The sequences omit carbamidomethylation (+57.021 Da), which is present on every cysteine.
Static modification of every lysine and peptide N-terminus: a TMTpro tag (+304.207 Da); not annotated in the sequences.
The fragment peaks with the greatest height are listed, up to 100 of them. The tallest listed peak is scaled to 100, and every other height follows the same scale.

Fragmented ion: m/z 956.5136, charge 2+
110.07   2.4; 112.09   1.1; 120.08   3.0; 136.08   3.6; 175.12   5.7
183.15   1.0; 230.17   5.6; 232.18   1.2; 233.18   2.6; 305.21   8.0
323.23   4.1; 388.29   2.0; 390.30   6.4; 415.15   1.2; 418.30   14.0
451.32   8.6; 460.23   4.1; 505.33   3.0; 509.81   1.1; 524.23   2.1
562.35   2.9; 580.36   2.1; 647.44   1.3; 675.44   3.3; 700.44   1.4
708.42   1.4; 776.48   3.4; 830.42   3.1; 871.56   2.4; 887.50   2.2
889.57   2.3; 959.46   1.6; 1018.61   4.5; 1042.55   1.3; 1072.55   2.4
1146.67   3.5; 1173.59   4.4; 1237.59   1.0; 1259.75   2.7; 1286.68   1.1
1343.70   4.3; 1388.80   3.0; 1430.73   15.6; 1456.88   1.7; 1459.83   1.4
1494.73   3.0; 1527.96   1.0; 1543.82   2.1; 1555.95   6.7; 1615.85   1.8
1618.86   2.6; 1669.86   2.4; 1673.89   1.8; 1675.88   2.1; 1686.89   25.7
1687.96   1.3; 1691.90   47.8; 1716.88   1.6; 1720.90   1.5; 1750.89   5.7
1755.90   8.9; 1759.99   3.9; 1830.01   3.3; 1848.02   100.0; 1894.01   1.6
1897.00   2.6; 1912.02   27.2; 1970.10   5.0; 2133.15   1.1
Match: ISGLTLEQLEAM(ox)MR (50%); alternatively ISGLTLEQLEAMM(ox)R (50%)
Protein: Dynein heavy chain, cytosolic (DYNC1H1, A0A9F3QUA9); Residues: 3926-3939; Protein's organism: Python bivittatus; Observed mass: 1911.013 Da
Interpreted peaks (top candidate): y1 (175.12); y4 (524.23); y10 (1237.59); y13 (1494.73); b1 (418.30); b2 (505.33); b3 (562.35); b4 (675.44); b5 (776.48); b6 (889.57); b7 (1018.61); b8 (1146.67); b9 (1259.75); b10 (1388.80); b11 (1459.83); y4-CH4SO (460.23); y7-CH4SO (830.42); y8-CH4SO (959.46); y9-CH4SO (1072.55); y10-CH4SO (1173.59); y11-CH4SO (1286.68); y12-CH4SO (1343.70); y13-CH4SO (1430.73); b6-H2O (871.56); b13-NH3 (1720.90); a1 (390.30); a4 (647.44); p (1912.02); imm R-NH3 (112.09); cleaved tag (305.21)

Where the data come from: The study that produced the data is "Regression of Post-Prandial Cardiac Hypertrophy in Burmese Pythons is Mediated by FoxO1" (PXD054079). Biological source: Python bivittatus. The sample: material: heart ventricle tissue; mixed: pooled feeding timepoints (TMT multiplex). Cleaved with trypsin. Tandem mass spectra were obtained on Q Exactive HF-X. The peak lists were processed by MaxQuant, which moves fragments of known charge to their 1+ m/z.